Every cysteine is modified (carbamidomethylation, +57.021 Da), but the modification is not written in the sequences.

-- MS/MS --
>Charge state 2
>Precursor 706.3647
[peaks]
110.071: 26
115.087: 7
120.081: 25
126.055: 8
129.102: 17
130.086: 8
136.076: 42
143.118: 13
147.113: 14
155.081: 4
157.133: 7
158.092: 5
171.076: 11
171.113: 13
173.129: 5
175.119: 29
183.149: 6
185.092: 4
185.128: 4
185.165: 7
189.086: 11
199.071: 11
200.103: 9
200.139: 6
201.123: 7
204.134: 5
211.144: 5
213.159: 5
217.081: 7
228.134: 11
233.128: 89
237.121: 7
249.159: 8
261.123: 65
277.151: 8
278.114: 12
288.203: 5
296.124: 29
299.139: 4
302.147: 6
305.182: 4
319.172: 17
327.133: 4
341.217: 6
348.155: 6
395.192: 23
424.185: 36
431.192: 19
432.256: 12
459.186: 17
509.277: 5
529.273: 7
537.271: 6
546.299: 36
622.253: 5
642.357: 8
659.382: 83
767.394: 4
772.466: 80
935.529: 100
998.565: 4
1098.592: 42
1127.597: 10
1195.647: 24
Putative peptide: ESPYYILNLGSR (99%)
Modifications: none; Monoisotopic mass: 1410.7143 Da; Explained intensity: 74%; Precursor neutral mass: 1410.715 Da
Labelled peaks: 175.12 = y1 | 319.17 = y3 | 432.26 = y4 | 546.30 = y5 | 659.38 = y6 | 772.47 = y7 | 935.53 = y8 | 1098.59 = y9 | 1195.65 = y10 | 217.08 = b2 | 158.09 = y1-NH3 | 302.15 = y3-NH3 | 529.27 = y5-NH3 | 642.36 = y6-NH3 | 199.07 = b2-H2O | 296.12 = b3-H2O | 459.19 = b4-H2O | 622.25 = b5-H2O | 189.09 = a2 | 143.12 = internal LG-CO | 171.11 = internal LG | 185.09 = internal SP | 200.14 = internal LN-CO | 228.13 = internal LN | 233.13 = internal PY-CO | 261.12 = internal PY | 299.14 = internal YY-CO | 327.13 = internal YY | 341.22 = internal ILN | 348.16 = internal SPY | 424.19 = internal PYY | 537.27 = internal PYYI | 136.08 = immonium Y

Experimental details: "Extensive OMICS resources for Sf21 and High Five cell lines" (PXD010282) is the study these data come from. Organisms in this study: Spodoptera frugiperda and Trichoplusia ni. Conditions of this sample: strain: Sf21; material: cells; extract: tryptic peptides, high pH reversed-phase prefractionated; method: MaxQuant Andromeda peak list, HCD FTMS. The proteins had been digested by trypsin. The software merged each recognised isotope cluster into one peak at charge 1.